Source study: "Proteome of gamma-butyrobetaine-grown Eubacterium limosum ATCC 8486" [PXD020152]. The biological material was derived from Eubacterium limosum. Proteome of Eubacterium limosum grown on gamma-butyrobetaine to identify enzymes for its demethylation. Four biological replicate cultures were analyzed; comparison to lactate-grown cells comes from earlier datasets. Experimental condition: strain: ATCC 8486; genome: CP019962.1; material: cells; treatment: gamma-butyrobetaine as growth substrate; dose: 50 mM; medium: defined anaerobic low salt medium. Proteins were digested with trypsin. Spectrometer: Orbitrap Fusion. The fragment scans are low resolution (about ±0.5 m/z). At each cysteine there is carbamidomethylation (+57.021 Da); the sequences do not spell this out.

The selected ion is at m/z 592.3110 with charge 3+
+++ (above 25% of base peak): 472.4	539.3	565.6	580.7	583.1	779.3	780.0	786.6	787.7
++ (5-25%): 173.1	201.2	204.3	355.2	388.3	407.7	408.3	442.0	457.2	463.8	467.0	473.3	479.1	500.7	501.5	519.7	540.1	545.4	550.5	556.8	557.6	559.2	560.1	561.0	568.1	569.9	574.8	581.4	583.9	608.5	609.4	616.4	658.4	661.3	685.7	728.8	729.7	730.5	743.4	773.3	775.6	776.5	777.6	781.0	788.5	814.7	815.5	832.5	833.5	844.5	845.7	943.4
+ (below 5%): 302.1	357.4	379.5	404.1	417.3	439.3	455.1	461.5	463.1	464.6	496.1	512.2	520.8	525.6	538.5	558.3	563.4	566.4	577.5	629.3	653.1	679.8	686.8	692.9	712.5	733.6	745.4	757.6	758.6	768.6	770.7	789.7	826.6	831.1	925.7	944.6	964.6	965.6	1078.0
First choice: SITDQLDAVGNTTAAIGK, 0.99
Modified residues: none; Monoisotopic mass: 1773.9109 Da; Share of listed intensity explained: 21%
Marked peaks: {"201.2": "b(2)", "204.3": "y(2)", "388.3": "y(4)", "417.3": "b(4)", "472.4": "b(9)²⁺", "500.7": "b(10)²⁺", "545.4": "b(5)", "608.5": "b(12)²⁺", "658.4": "b(6)", "757.6": "y(8)-H2O", "775.6": "y(8)", "776.5": "y(8) 13C", "777.6": "b(16)-H2O²⁺", "786.6": "b(16)²⁺", "832.5": "y(9)", "833.5": "y(9) 13C", "844.5": "b(8) or y(17)²⁺"}